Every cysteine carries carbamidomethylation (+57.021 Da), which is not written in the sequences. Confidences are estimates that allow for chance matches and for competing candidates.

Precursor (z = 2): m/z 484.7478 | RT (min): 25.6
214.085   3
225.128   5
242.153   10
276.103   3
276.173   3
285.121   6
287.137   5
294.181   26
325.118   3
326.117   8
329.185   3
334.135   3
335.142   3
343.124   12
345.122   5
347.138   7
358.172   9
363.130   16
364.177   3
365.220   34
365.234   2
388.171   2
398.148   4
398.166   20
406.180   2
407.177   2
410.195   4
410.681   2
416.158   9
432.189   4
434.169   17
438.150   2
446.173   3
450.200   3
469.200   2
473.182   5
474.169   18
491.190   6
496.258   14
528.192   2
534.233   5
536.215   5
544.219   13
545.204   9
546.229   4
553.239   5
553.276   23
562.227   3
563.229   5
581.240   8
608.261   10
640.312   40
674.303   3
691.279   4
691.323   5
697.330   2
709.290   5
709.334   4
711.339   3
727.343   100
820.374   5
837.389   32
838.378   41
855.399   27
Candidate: IQSSGMAFK - 0.99
Matched intensity: 57%
Order not shown by the fragments: F8-K9
Peak assignments:
214.085   3 unknown
225.128   5 b2-NH3
242.153   10 b2
276.103   3 SGM internal
276.173   3 unknown
285.121   6 unknown
287.137   5 unknown
294.181   26 y2
325.118   3 unknown
326.117   8 unknown
329.185   3 b3
334.135   3 unknown
335.142   3 unknown
343.124   12 unknown
345.122   5 unknown
347.138   7 SGMA internal
358.172   9 unknown
363.130   16 unknown
364.177   3 y7²⁺
365.220   34 y3
365.234   2 unknown
388.171   2 unknown
398.148   4 unknown
398.166   20 unknown
406.180   2 unknown
407.177   2 GMAF internal
410.195   4 unknown
410.681   2 unknown
416.158   9 unknown
432.189   4 unknown
434.169   17 unknown
438.150   2 unknown
446.173   3 unknown
450.200   3 unknown
469.200   2 unknown
473.182   5 unknown
474.169   18 unknown
491.190   6 unknown
496.258   14 y4
528.192   2 unknown
534.233   5 unknown
536.215   5 unknown
544.219   13 unknown
545.204   9 unknown
546.229   4 unknown
553.239   5 unknown
553.276   23 y5
562.227   3 unknown
563.229   5 unknown
581.240   8 unknown
608.261   10 unknown
640.312   40 y6
674.303   3 unknown
691.279   4 unknown
691.323   5 unknown
697.330   2 unknown
709.290   5 unknown
709.334   4 y7-H2O
711.339   3 unknown
727.343   100 y7
820.374   5 unknown
837.389   32 y8-H2O
838.378   41 y8-NH3
855.399   27 y8

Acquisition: Protein digestion was performed with trypsin. The instrument in this experiment was timsTOF Pro.